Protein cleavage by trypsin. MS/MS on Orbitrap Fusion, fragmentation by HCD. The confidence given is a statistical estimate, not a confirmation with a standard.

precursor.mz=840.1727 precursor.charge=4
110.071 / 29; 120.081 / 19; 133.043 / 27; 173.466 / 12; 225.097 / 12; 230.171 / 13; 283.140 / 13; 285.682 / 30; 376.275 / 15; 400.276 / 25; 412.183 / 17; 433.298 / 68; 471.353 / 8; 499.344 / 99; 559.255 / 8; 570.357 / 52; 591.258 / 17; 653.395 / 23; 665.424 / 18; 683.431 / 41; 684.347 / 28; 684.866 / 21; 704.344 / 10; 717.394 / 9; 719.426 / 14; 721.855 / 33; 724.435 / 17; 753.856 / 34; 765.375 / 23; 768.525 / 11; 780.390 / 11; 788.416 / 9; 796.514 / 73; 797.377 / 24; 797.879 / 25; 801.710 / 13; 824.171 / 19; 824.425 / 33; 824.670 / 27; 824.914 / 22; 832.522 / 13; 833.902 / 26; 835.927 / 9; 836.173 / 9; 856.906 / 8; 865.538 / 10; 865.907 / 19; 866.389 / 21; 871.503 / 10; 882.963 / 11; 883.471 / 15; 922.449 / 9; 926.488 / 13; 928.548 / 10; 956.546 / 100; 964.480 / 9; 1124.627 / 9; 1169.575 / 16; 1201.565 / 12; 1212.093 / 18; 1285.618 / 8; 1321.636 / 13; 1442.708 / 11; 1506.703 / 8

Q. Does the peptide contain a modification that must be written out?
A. Yes. Modification list: a TMT 6/10/11-plex tag on the N-terminus, carbamidomethylation on C7, carbamidomethylation on C19, oxidation on M23 and a TMT 6/10/11-plex tag on K26.

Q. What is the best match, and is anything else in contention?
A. [TMT6plex]-GLVPSLC[Carbamidomethyl]PANEFLHSPNAC[Carbamidomethyl]EFAM[Oxidation]HGK[TMT6plex] (secure, 99%)

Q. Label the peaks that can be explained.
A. 110.071 (H immonium) | 120.081 (F immonium) | 133.043 (C(cam) immonium) | 225.097 (internal HS) | 230.171 (tag ion) | 283.140 (internal PAN) | 285.682 (y3 2+) | 376.275 (y1) | 400.276 (b2) | 412.183 (internal PANE) | 433.298 (y2) | 471.353 (a3) | 499.344 (b3) | 559.255 (internal PANEF) | 570.357 (y3) | 653.395 (y4-CH4SO) | 665.424 (b5-H2O) | 683.431 (b5) | 717.394 (y4) | 721.855 (y11-CH4SO 2+) | 724.435 (y5-CH4SO) | 753.856 (y11 2+) | 765.375 (y12-CH4SO 2+) | 796.514 (b6) | 797.377 (y12 2+) | 797.879 (y12 2+ isotope) | 824.171 (precursor-CH4SO 4+) | 824.425 (precursor-CH4SO 4+ isotope) | 824.670 (precursor-CH4SO 4+ 2nd isotope) | 824.914 (precursor-CH4SO 4+ 3rd isotope) | 833.902 (y13-CH4SO 2+) | 856.906 (y13-H2O 2+) | 865.907 (y13 2+) | 871.503 (y6-CH4SO) | 882.963 (b14 2+) | 883.471 (b14 2+ isotope) | 922.449 (y14 2+) | 926.488 (b15 2+) | 928.548 (a7) | 956.546 (b7) | 1124.627 (b9) | 1201.565 (y19 2+) | 1212.093 (b20 2+) | 1285.618 (b21 2+) | 1442.708 (y11-CH4SO) | 1506.703 (y11)